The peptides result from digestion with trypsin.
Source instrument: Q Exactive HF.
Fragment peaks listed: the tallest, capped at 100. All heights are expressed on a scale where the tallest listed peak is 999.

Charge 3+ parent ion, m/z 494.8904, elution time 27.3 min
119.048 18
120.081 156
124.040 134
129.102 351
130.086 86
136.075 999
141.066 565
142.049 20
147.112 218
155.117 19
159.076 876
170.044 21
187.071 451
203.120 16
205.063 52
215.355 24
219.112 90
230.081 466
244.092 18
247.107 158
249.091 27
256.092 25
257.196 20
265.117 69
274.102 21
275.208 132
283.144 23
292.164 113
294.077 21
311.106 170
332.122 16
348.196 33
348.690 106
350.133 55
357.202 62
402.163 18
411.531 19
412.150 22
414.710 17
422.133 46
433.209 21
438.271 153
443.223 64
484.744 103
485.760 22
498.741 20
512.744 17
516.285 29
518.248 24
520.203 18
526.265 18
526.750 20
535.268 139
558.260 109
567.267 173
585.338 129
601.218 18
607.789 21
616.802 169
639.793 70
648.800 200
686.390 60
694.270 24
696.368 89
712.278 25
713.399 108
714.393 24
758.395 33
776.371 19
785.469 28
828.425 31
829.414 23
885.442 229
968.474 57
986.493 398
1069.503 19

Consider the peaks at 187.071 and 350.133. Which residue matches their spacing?
The peaks are 163.062 apart, matching tyrosine (Y) with residue mass 163.063.

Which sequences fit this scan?
GEYM[+15.9949]TGDQFYKK, probability 0.99

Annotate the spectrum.
- immonium F, 120.081
- y1-H2O, 129.102
- y1-NH3, 130.086
- immonium Y, 136.075
- y1, 147.112
- a2, 159.076
- b2, 187.071
- internal-DQ, 244.092
- internal-M[+15.9949]T, 249.091
- internal-TGD-H2O, 256.092
- y2-H2O, 257.196
- internal-TGD, 274.102
- y2, 275.208
- internal-YK, 292.164
- internal-YM[+15.9949], 311.106
- b3-H2O, 332.122
- y5-NH3++, 348.690
- b3, 350.133
- y5++, 357.202
- internal-TGDQ, 402.163
- internal-YM[+15.9949]T, 412.150
- y6++, 414.710
- y3, 438.271
- y7++, 443.223
- y8-H2O++, 484.744
- y9-CH4SO++, 535.268
- y9-H2O++, 558.260
- y9++, 567.267
- y4, 585.338
- y10-CH4SO++, 616.802
- y10-H2O++, 639.793
- y10++, 648.800
- y5-NH3, 696.368
- y5, 713.399
- y6, 828.425
- y7, 885.442
- y8-H2O, 968.474
- y8, 986.493